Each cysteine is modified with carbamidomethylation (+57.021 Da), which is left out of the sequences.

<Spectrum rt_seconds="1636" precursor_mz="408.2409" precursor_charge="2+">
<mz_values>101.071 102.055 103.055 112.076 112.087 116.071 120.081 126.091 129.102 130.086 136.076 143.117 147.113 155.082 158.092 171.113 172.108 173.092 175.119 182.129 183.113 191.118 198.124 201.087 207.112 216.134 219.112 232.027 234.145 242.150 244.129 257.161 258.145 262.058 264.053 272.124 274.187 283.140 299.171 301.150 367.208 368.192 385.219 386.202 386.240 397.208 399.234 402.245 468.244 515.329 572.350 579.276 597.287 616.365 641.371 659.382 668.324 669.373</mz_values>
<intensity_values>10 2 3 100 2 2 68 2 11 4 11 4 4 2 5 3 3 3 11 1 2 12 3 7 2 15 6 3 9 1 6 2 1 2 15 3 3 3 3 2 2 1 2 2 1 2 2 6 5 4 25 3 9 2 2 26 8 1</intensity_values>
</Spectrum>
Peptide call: KDGQVLR
Estimated probability: 0.65
Runners-up: ATQINIR, 0.10
More than one sequence is compatible with the scan.
Peak annotations (top candidate):
y1 +R 175.119
y4 +QVL 515.329
y5 +G 572.350
b2 +KD 244.129
b3 +G 301.150
y1-NH3 158.092
y6-H2O 669.373
b3-H2O 283.140
a2 216.134
p-H2O^2+ 399.234
imm(Q) 101.071
imm(R-NH3) 112.087

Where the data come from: Digestion of the proteins employed trypsin. Tandem mass spectra were obtained on Q Exactive by means of HCD fragmentation.